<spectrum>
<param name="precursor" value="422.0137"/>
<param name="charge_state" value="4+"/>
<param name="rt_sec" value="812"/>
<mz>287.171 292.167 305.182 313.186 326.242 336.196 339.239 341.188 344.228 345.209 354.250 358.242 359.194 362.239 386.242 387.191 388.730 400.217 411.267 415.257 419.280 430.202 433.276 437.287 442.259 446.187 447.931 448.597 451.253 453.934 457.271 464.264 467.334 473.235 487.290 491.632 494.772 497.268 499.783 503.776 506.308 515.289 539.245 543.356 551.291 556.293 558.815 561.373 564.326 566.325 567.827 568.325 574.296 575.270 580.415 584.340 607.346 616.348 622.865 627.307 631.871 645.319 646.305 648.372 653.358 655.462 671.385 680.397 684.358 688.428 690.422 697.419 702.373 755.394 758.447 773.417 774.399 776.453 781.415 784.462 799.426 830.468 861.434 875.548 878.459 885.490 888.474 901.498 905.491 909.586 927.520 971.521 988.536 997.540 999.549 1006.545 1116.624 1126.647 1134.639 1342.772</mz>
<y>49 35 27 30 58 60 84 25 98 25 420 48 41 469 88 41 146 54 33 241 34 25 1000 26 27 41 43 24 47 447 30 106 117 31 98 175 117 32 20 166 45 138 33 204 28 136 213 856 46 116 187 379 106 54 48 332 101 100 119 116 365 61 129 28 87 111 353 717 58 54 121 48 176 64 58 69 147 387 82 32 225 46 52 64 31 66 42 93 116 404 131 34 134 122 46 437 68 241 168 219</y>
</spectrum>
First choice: VLLPKKTESQKAKSK (99%)
PTMs: none | Molecular formula: C75H137N21O22 | Calculated mass: 1684.0247 Da | Mass error: +0.6 ppm | Intensity explained: 66% | Cleavages seen: 10 of 14 | Protein match: Histone H2A (Cadr_000029224, A0A5N4C5Y0) | Protein's organism: Camelus dromedarius | Neutral mass: 1684.026 Da
Identified fragments: y4 at 433.276, y5 at 561.373, y12^2 at 680.397, y3 at 362.239, y12^3 at 453.934, y9 at 1006.545, PKK internal at 354.250, b8 at 909.586, y7 at 776.453, y11^2 at 631.871, y12-H2O^2 at 671.385, PKKTE internal at 584.340, y4-H2O at 415.257, y12-NH3 at 1342.772, y10-H2O^2 at 558.815, y5-H2O at 543.356, y10^2 at 567.827, y13^3 at 491.632, y10 at 1134.639, y9^2 at 503.776, y7^2 at 388.730, y9-H2O at 988.536, y11-H2O^2 at 622.865, LPKK internal at 467.334, y9-H2O^2 at 494.772, y8 at 905.491, y3-H2O at 344.228, LPK internal at 339.239, y10-H2O at 1116.624, b3 at 326.242, y7-H2O at 758.447, AKS internal at 287.171, KKT internal at 358.242, y8-NH3 at 888.474, TESQ internal at 446.187, y14-H2O^2 at 784.462, ESQK internal at 473.235, y3-NH3 at 345.209

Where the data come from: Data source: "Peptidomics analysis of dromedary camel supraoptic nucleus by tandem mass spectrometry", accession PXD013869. The sample comes from Camelus dromedarius. The sample: run type: fraction series; material: supraoptic nucleus; setting: winter; extract: aqueous 2,5-dihydroxybenzoic acid extract, C18 HPLC fraction. Protease treatment was omitted before the peptides were measured. Analysis was carried out on impact HD.